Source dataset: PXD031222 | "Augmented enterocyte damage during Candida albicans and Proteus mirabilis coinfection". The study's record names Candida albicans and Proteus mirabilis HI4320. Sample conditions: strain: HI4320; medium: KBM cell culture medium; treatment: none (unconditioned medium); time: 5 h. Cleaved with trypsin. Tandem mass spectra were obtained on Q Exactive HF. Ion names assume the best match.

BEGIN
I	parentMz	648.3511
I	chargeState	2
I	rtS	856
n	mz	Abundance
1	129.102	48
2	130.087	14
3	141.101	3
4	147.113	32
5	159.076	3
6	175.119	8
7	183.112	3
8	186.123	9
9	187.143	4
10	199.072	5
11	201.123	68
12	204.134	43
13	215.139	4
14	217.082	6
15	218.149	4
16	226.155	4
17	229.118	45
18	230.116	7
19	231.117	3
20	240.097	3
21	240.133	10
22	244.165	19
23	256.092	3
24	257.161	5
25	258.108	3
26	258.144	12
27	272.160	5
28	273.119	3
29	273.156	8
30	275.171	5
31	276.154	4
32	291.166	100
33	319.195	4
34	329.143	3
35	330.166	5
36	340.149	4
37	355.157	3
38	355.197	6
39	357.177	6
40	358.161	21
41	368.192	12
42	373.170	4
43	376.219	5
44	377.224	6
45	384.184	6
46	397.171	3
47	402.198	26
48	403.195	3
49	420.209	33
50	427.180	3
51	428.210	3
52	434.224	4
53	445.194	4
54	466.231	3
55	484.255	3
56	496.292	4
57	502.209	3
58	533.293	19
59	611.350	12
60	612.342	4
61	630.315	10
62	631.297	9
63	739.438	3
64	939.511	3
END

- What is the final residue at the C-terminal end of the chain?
  Lysine, symbol K.

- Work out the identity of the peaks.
  y1+ +K at 147.11, y2+ +P at 244.17, y6+ at 611.35, y7+ +K at 739.44, b2+ +VE at 229.12, b3+ +Q at 357.18, b4+ +A at 428.21, y1-H2O+ at 129.10, y1-NH3+ at 130.09, y2-H2O+ at 226.16, y3-NH3+ at 355.20, b3-NH3+ at 340.15, a2+ at 201.12, int PAA at 240.13, int EQA at 329.14, int PAAQ at 368.19

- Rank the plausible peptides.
  VEQAEKPAAQPK
Conf.: 0.99

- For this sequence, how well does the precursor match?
  A theoretical m/z of 648.3513 puts the error at -0.4 ppm.

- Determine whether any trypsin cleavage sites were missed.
  The peptide contains none.

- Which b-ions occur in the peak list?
  b2, b3 and b4.